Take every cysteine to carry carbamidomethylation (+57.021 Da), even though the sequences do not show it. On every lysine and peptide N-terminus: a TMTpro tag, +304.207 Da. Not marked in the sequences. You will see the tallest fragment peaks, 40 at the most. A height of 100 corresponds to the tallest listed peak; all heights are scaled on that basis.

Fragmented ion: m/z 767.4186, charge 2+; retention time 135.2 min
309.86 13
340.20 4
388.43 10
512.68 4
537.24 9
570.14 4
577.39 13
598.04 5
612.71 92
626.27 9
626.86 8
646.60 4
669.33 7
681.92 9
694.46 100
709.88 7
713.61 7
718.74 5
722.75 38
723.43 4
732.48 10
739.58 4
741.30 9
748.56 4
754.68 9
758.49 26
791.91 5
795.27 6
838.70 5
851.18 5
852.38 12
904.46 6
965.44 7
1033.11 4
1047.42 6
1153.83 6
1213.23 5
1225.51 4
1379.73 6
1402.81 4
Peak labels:
- y3+, 309.86
- y8+, 795.27
- b3+, 626.27
- b5+, 852.38
- b6+, 965.44
- b2-H2O+, 537.24
- parent-H2O++, 758.49
Ranking:
1. YSALIIGMAYGA, 0.99
Mods: only the fixed ones
Calculated mass: 1532.8233 Da
Cleavages seen: 5 of 11
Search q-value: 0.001
Protein match: ATP synthase F(0) complex subunit e, mitochondrial (Atp5me, Q06185)
Residues: 16-27
Taxon: Mus musculus
Observed mass: 1532.823 Da
Order not fixed by the main ion series: Y1-A3, G7-A9, Y10-A12

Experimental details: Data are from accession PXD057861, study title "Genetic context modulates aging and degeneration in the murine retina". Organism: Mus musculus. Conditions of this sample: material: retina; mixed conditions: nine mouse strains at 4, 12 and 18 months, both sexes, plus pooled carrier channel. For digestion, trypsin was used. Instrument and fragmentation method: Orbitrap Eclipse, CID. Fragments were measured at unit resolution, so match them within 0.5 m/z.